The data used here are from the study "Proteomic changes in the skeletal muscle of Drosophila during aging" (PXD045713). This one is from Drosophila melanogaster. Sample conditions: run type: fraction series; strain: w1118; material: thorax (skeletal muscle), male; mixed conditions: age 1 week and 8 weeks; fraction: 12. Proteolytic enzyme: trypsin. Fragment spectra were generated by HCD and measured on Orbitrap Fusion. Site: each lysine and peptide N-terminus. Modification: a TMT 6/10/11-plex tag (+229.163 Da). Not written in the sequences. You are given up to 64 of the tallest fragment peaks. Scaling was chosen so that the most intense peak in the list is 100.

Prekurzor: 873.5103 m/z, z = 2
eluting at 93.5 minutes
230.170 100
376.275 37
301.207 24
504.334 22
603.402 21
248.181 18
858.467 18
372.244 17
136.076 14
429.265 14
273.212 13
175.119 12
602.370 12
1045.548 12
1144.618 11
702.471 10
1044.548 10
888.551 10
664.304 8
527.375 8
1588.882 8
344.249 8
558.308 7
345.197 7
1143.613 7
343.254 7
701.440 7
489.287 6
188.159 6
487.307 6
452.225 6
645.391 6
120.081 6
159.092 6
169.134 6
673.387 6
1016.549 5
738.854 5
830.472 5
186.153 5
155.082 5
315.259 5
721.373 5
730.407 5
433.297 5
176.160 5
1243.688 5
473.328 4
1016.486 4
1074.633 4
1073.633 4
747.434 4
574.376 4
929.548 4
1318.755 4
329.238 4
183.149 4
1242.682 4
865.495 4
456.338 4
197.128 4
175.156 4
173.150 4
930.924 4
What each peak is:
imm. F: 120.081
internal GP: 155.082
imm. W: 159.092
intact tag: 230.170
a1: 273.212
b1: 301.207
a2: 344.249
b2: 372.244
y1: 376.275
b3: 429.265
y2-NH3: 487.307
y2: 504.334
y3: 603.402
a5: 645.391
b5: 673.387
y4: 702.471
b6: 730.407
a7: 830.472
b7: 858.467
y5: 888.551
a8: 1016.549
b8: 1044.548
b8 isotope: 1045.548
y7: 1073.633
y7 isotope: 1074.633
b9: 1143.613
b10: 1242.682
b10 isotope: 1243.688
ID: AAGPFGQWVVQK
Conf.: almost certain, 99%
Mods: only the fixed ones
Calculated mass: 1745.0030 Da
Precursor error: +1.7 ppm
Explained intensity: 63%
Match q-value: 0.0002
From protein: 1-acylglycerol-3-phosphate O-acyltransferase ABHD5 (puml, Q5U191)
Residues: 253-264
Species: Drosophila melanogaster
Precursor neutral mass: 1745.006 Da